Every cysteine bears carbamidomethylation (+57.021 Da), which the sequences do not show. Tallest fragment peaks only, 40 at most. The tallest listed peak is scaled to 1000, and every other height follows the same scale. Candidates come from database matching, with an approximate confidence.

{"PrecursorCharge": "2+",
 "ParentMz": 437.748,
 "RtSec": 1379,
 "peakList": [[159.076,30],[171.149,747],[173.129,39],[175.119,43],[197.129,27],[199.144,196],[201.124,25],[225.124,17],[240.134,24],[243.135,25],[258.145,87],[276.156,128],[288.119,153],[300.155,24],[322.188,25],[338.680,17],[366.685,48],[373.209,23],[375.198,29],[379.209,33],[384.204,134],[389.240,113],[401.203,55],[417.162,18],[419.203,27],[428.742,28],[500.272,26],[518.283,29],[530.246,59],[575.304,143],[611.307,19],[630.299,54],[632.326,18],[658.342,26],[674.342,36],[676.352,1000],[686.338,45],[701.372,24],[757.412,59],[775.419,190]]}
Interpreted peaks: 276.156 y2 | 389.240 y3 | 518.283 y4 | 575.304 y5 | 676.352 y6 | 338.680 y6 2+ | 775.419 y7 | 199.144 b2 | 258.145 y2-H2O | 500.272 y4-H2O | 658.342 y6-H2O | 757.412 y7-H2O | 379.209 y7-H2O 2+ | 171.149 a2 | 428.742 precursor-H2O 2+ | 159.076 internal TG | 173.129 internal VT-CO | 201.124 internal VT | 225.124 internal EI-H2O | 243.135 internal EI | 288.119 internal TGE | 300.155 internal GEI | 401.203 internal TGEI
Proposed peptide: VVTGEIEK
Assignment confidence: 0.99
Mods: none
Chemical formula: C38H67N9O14
Backbone bonds with an ion: 6 of 7
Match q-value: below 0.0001
Protein match: Uncharacterized protein aq_1476 (aq_1476, O67453)
Position in protein: 13-20
Order not fixed by the main ion series: E7-K8

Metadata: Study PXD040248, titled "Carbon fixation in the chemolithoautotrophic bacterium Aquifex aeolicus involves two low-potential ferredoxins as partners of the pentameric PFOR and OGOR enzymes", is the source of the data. Species: Aquifex aeolicus. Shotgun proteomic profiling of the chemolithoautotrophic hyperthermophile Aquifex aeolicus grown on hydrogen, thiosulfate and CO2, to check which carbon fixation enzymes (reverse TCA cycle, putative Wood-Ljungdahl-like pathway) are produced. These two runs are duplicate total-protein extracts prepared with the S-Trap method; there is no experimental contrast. The sample: strain: VF5; material: cells; medium: SME mineral medium with thiosulfate under H2/CO2; time: late exponential phase; extract: total protein extract (5% SDS), S-Trap digestion. The enzyme used for digestion was trypsin. The mass spectrometer used was Q Exactive, with HCD as the fragmentation method.